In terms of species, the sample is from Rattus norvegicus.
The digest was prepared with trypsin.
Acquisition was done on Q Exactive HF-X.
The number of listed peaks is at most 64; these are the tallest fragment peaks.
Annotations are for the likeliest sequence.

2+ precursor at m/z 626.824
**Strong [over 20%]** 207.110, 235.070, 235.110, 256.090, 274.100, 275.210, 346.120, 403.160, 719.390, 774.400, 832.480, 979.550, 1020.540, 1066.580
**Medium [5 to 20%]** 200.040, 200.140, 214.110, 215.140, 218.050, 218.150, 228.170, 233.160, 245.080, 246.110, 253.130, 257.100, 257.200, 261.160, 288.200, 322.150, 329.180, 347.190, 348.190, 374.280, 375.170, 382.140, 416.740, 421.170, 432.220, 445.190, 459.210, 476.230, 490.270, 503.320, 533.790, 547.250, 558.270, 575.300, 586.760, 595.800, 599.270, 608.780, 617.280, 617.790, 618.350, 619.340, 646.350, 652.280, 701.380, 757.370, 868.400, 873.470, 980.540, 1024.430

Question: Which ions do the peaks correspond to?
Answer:
* 275.210 = y2
* 374.280 = y3
* 503.320 = y4
* 618.350 = y5
* 719.390 = y6
* 832.480 = y7
* 416.740 = y7(2+)
* 979.550 = y8
* 490.270 = y8(2+)
* 1066.580 = y9
* 533.790 = y9(2+)
* 274.100 = b3
* 421.170 = b4
* 257.200 = y2-H2O
* 701.380 = y6-H2O
* 256.090 = b3-H2O
* 403.160 = b4-H2O
* 246.110 = a3
* 215.140 = int IT
* 228.170 = int VK
* 235.110 = int SF
* 261.160 = int FI
* 348.190 = int SFI
* 459.210 = int ITDE

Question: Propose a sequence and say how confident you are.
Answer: DASFITDEVKK (0.99)